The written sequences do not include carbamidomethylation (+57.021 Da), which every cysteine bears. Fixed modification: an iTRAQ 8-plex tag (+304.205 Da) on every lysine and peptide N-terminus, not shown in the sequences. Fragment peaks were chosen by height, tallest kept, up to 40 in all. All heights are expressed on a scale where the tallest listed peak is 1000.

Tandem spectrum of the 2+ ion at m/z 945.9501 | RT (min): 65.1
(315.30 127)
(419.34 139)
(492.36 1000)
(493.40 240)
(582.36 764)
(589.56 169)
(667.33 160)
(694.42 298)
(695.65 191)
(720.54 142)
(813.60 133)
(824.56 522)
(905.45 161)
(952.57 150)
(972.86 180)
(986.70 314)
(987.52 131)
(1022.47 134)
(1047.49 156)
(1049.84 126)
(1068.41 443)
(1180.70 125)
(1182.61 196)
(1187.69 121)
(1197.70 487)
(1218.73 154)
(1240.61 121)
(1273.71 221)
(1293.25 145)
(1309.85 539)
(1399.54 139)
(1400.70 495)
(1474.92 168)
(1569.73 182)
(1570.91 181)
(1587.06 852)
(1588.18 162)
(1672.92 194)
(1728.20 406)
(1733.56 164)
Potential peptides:
1. NYLEDEESDGFLR - firm, 99%
Formula: C75[13C]7H123N20[15N]O30; Theoretical neutral mass: 1889.8950 Da; Precursor mass error: -4.9 ppm; Bonds covered: 7 of 12; Neutral mass: 1889.886 Da
Annotated peaks:
| m/z | ion |
|---|---|
| 419.34 | b1 |
| 492.36 | y4 |
| 493.40 | y4 M+1 |
| 582.36 | b2 |
| 667.33 | a3 |
| 694.42 | y6 |
| 824.56 | b4 |
| 952.57 | y8 |
| 1068.41 | b6 |
| 1180.70 | b7-17 |
| 1197.70 | b7 |
| 1309.85 | y11 |
| 1399.54 | b9 |

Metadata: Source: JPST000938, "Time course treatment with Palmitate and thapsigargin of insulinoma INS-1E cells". Sample from Rattus rattus. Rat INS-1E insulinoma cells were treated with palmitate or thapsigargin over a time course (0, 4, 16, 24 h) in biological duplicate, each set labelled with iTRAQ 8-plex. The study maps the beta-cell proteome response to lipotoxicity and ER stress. Sample conditions: material: INS-1E insulinoma cells; strain: INS-1E. Protease used: trypsin. MS/MS on LTQ Orbitrap Velos, fragmentation by CID. The fragment scans are low resolution (about ±0.5 m/z).